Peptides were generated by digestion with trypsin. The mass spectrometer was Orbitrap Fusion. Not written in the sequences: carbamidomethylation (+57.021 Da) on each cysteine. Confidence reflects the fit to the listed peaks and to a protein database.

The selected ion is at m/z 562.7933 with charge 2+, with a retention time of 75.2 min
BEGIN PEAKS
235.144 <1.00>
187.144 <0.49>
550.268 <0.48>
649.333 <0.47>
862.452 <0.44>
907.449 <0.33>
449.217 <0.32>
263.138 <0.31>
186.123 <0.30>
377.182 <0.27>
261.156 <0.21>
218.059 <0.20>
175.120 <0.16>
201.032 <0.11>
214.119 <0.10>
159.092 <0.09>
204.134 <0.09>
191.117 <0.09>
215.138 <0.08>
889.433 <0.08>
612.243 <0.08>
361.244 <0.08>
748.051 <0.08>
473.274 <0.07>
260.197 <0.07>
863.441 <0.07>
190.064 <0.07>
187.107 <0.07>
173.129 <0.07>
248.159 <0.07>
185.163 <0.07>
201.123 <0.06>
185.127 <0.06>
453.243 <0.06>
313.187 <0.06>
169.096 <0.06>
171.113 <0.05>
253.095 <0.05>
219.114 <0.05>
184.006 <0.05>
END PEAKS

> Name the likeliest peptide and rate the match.
YVNVVTGMGGK
Confidence: confident, 99%

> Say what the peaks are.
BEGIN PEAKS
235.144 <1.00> a2
187.144 <0.49> ?
550.268 <0.48> y6
649.333 <0.47> y7
862.452 <0.44> y9
907.449 <0.33> ?
449.217 <0.32> y5
263.138 <0.31> b2
186.123 <0.30> y2-H2O
377.182 <0.27> b3
261.156 <0.21> y3
218.059 <0.20> ?
175.120 <0.16> ?
201.032 <0.11> ?
214.119 <0.10> internal VN
159.092 <0.09> ?
204.134 <0.09> y2
191.117 <0.09> ?
215.138 <0.08> ?
889.433 <0.08> ?
612.243 <0.08> ?
361.244 <0.08> ?
748.051 <0.08> ?
473.274 <0.07> ?
260.197 <0.07> ?
863.441 <0.07> ?
190.064 <0.07> ?
187.107 <0.07> y2-NH3
173.129 <0.07> internal VT-CO
248.159 <0.07> ?
185.163 <0.07> ?
201.123 <0.06> internal VT
185.127 <0.06> ?
453.243 <0.06> ?
313.187 <0.06> internal VNV
169.096 <0.06> ?
171.113 <0.05> ?
253.095 <0.05> ?
219.114 <0.05> ?
184.006 <0.05> ?
END PEAKS

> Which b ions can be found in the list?
b2 and b3.

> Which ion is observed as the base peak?
What appears at m/z 235.144 is a2, namely the first 2 residues (YV), charge 1+, minus CO.

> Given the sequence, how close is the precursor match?
Theory gives m/z 562.7921; the error is then +2.2 ppm.